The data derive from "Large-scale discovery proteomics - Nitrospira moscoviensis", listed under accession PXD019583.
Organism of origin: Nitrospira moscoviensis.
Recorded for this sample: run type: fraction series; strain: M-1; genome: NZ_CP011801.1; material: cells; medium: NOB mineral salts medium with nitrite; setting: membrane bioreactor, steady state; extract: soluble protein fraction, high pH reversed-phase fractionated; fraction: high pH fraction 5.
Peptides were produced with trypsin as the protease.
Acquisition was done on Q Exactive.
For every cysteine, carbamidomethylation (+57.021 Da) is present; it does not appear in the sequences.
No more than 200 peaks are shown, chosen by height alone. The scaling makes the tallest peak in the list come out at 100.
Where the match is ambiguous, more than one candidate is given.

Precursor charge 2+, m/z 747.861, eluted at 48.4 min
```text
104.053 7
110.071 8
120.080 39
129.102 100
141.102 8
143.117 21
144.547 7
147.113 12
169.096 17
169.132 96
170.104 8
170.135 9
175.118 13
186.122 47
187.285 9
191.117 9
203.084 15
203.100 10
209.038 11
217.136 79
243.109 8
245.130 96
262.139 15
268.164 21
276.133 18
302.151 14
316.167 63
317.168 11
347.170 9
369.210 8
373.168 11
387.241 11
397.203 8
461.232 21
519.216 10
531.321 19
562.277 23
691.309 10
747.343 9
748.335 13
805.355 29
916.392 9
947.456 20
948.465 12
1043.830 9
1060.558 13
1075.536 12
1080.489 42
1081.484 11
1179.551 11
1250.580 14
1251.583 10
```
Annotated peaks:
y1 +K 147.113
y2 +D 262.139
y4 +AQ 461.232
y5 +T 562.277
y6 +E 691.309
y7 +N 805.355
y9 +FQ 1080.489
y10 +V 1179.551
y11 +A 1250.580
b2 +LM 245.130
b3 +A 316.167
y1-18 129.102
y3-17 373.168
y8-17 916.392
a2 217.136
internal MA 203.084
internal QN 243.109
internal FQ 276.133
internal MAV 302.151
internal FQNE 519.216
Imm-M 104.053
Imm-F 120.080
b3 iso1 317.168
y9 iso1 1081.484
y11 iso1 1251.583
Putative peptide: LMAVFQNETAQDK [secure]
Modifications: none
Molecular formula: C64H103N17O22S
Calculated mass: 1493.7184 Da
Cleavages seen: 9 of 12
Observed mass: 1493.707 Da
Residues whose order the peaks leave open: L1-M2, F5-Q6, A10-Q11